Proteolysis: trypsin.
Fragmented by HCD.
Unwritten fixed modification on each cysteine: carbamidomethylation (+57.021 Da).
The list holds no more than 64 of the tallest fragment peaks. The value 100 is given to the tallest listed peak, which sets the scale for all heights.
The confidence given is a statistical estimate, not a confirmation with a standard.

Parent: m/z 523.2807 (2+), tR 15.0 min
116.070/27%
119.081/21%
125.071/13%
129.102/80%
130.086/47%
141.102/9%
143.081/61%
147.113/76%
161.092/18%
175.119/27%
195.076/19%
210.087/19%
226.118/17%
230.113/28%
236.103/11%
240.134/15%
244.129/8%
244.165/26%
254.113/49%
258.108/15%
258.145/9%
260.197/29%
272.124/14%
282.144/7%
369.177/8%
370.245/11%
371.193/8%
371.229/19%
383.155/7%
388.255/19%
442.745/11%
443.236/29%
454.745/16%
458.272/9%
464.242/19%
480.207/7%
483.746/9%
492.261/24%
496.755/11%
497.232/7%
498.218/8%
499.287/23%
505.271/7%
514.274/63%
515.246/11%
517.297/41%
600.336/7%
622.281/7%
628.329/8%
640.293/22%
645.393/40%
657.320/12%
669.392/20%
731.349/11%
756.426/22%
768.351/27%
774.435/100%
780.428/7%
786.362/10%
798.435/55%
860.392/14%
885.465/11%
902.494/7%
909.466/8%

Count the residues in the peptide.
Length: 8 residues.

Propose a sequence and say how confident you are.
(ac)-TQEKEQIK, probability 0.99

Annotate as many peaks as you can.
a1 = 116.07 | y1-18 = 129.10 | y1-17 = 130.09 | y1 = 147.11 | QE-28 internal = 230.11 | EK-18 internal = 240.13 | a2 = 244.13 | b2-18 = 254.11 | QE internal = 258.11 | EK internal = 258.15 | y2 = 260.20 | b2 = 272.12 | y3-18 = 370.25 | EQI internal = 371.19 | y3-17 = 371.23 | b3-18 = 383.16 | y3 = 388.26 | y7-18^2 = 442.75 | y7-17^2 = 443.24 | y4-18 = 499.29 | precursor-18^2 = 514.27 | QEKE internal = 515.25 | y4 = 517.30 | b5-18 = 640.29 | y5 = 645.39 | y6-18 = 756.43 | b6-18 = 768.35 | y6 = 774.44 | b6 = 786.36 | y7-17 = 885.47 | y7 = 902.49

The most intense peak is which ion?
The identity of the m/z 774.435 peak is y6: the last 6 residues (EKEQIK), charge 1+.

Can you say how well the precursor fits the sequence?
That is an error of +1.6 ppm, since the calculated m/z is 523.2798.

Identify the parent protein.
Keratin, type II cytoskeletal 8 (KRT8, P05787), residues 89 to 96.

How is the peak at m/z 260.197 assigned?
m/z 260.197 corresponds to y2, i.e. the last 2 residues (IK), charge 1+.